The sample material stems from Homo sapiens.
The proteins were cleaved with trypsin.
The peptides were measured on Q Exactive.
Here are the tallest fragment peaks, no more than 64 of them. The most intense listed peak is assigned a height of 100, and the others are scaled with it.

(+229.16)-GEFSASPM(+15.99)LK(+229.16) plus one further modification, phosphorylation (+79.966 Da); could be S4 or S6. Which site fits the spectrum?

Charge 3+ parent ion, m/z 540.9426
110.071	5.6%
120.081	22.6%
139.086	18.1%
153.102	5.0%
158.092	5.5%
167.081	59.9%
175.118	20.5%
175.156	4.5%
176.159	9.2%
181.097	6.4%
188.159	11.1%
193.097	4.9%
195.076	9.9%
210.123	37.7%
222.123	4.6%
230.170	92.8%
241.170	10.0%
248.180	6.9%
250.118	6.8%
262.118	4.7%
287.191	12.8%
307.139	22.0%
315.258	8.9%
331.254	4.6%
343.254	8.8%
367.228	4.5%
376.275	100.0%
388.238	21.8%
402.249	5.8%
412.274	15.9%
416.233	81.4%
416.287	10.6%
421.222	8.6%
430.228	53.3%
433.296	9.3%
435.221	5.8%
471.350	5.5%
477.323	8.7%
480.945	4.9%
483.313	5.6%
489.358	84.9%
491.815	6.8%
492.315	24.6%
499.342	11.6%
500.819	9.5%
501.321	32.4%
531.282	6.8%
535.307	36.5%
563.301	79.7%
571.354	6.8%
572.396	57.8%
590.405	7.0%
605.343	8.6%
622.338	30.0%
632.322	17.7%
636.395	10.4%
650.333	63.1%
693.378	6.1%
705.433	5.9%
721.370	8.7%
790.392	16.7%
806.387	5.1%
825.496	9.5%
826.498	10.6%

Position of the modification: S6. Written out: (+229.16)-GEFSAS(+79.97)PM(+15.99)LK(+229.16). When tested against b(4) at 650.333 and b(5) at 721.370, the placement at S6 holds and the placement at S4 does not.

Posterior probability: 0.99
Matched peaks:
120.081 → immonium F
230.170 → intact tag
287.191 → b(1)
367.228 → y(4)^2+
376.275 → y(1)
388.238 → a(2)
416.233 → b(2)
471.350 → y(2)-18
489.358 → y(2)
535.307 → a(3)
563.301 → b(3)
572.396 → y(3)-64
622.338 → a(4)
632.322 → b(4)-18
636.395 → y(3)
650.333 → b(4)
693.378 → a(5)
721.370 → b(5)
790.392 → b(6)-98